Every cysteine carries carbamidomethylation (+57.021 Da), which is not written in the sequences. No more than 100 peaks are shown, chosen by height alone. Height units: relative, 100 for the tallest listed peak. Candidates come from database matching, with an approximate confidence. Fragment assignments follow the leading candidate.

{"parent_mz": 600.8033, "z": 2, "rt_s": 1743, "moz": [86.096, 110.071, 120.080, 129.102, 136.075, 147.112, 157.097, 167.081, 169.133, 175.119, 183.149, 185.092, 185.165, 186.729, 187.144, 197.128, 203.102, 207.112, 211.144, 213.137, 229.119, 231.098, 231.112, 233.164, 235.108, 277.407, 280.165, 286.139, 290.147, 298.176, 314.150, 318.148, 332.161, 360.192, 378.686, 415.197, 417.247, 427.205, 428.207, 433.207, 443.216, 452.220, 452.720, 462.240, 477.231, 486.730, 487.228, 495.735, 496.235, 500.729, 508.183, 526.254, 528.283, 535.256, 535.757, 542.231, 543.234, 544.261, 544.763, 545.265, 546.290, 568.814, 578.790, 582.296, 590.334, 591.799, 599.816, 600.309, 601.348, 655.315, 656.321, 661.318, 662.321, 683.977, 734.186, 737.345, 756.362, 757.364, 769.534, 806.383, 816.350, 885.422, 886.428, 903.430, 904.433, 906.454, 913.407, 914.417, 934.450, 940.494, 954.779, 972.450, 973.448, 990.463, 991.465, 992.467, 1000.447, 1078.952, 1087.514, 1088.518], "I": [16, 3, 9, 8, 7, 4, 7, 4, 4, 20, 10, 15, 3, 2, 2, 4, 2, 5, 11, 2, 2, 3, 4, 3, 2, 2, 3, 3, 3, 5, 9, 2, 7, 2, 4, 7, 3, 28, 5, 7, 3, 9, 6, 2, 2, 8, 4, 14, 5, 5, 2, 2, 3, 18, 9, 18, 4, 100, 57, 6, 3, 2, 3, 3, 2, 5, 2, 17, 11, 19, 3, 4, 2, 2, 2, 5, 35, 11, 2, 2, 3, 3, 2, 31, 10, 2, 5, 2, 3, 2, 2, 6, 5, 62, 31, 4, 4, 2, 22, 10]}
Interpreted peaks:
ion	m/z
y(1) +R	175.119
y(2) +D	290.147
y(3) +H	427.205
y(4) +D	542.231
y(5) +I	655.315
y(6) +T	756.362
y(6) 2+	378.686
y(7) +F	903.430
y(7) 2+	452.220
y(8) +S	990.463
y(8) 2+	495.735
y(9) +P	1087.514
y(9) 2+	544.261
b(2) +IP	211.144
b(3) +S	298.176
b(5) +FT	546.290
y(7)-H2O	885.422
y(7)-H2O 2+	443.216
y(8)-H2O	972.450
y(8)-H2O 2+	486.730
y(9)-H2O 2+	535.256
b(3)-H2O	280.165
b(5)-H2O	528.283
a(2)	183.149
precursor-H2O 2+	591.799
internal-PS-CO	157.097
internal-PS-H2O	167.081
internal-PS	185.092
internal-SF-CO	207.112
internal-ID	229.119
internal-SF	235.108
internal-PSF-H2O	314.150
internal-PSF	332.161
internal-PSFT	433.207
internal-FTID	477.231
internal-PSFTID	661.318
immonium L/I	86.096
immonium H	110.071
immonium F	120.080
y(3) M+1	428.207
y(7) 2+ M+1	452.720
y(8)-H2O 2+ M+1	487.228
y(8) 2+ M+1	496.235
y(9)-H2O 2+ M+1	535.757
y(4) M+1	543.234
y(9) 2+ M+1	544.763
y(9) 2+ M+2	545.265
y(5) M+1	656.321
internal-PSFTID M+1	662.321
y(6) M+1	757.364
y(7)-H2O M+1	886.428
y(7) M+1	904.433
y(8)-H2O M+1	973.448
y(8) M+1	991.465
y(8) M+2	992.467
y(9) M+1	1088.518
Peptide call: IPSFTIDHDR (0.99)
Modified residues: none
Molecular formula: C53H81N15O17
Theoretical neutral mass: 1199.5935 Da
Mass error: -1.2 ppm
Intensity explained: 82%
Bonds covered: 9 of 9
Order taken from the database: none

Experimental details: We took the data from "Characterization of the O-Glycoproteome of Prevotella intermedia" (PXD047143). In terms of species, the sample is from Prevotella intermedia ATCC 25611 = DSM 20706. Proteolytic enzyme: trypsin. Acquisition was done on Orbitrap Fusion Lumos.